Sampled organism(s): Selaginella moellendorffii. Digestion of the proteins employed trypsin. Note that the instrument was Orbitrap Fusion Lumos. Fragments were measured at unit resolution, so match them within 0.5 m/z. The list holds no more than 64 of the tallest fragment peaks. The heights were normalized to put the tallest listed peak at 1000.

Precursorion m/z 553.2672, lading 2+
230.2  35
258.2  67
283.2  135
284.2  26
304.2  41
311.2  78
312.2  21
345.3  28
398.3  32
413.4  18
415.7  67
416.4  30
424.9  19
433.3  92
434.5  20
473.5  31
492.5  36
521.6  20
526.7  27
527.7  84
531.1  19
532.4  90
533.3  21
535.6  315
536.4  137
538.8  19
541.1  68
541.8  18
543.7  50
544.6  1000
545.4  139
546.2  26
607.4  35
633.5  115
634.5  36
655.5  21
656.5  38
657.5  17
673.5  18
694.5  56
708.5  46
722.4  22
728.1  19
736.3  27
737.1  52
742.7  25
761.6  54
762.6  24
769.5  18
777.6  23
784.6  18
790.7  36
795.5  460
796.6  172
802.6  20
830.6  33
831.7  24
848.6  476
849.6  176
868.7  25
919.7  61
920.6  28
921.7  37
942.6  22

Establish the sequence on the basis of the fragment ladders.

A precursor at m/z 553.2672 with charge 2+ means a neutral mass of 1104.520 Da.

The y ladder begins at 19.018 (water plus a proton) and is read from the C-terminus:
y2 304.2: +285.2 = a mass that would fit E + R, or V + W
y3 433.3: +129.1 = E
y4 532.4: +99.1 = V
y5 633.5: +101.1 = T
y6 761.6: +128.1 = K/Q
y7 848.6: +87.0 = S
y8 919.7: +71.1 = A
MH+ - last y ion: 185.8 = W

b ions, from the N-terminus, starting at a proton (1.007):
b2 258.2: +257.2 = a mass that would fit A + W, or E + K/Q, or R + T
b3 345.3: +87.1 = S
b4 473.5: +128.2 = K/Q
b6 673.5: +200.0 = a mass that would fit A + E, or C + P, or L/I + S, or T + V
b7 802.6: +129.1 = E
The gap from the last b ion to the whole peptide (MH+, less water) is 284.9, which corresponds to a mass that would fit E + R, or V + W

These steps get as far as WAS(K/Q)TVE<gap 285.2>, leaving the gaps open.

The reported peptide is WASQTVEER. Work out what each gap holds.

ER accounts for the 285.2 gap (calc. 285.144).
Total: 1104.520 Da calculated, 1104.520 Da from the precursor.

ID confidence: 99%
Peaks accounted for: 544.6 -> precursor-H2O²⁺, 848.6 -> y7, 849.6 -> y7 iso1, 633.5 -> y5, 433.3 -> y3, 532.4 -> y4, 258.2 -> b2, 919.7 -> y8, 761.6 -> y6, 304.2 -> y2, 656.5 -> b6-NH3, 634.5 -> y5 iso1, 230.2 -> a2, 830.6 -> y7-H2O, 473.5 -> b4, 920.6 -> y8 iso1, 345.3 -> b3, 762.6 -> y6 iso1, 655.5 -> b6-H2O, 533.3 -> y4 iso1, 802.6 -> b7, 434.5 -> y3 iso1, 673.5 -> b6, 657.5 -> b6-NH3 iso1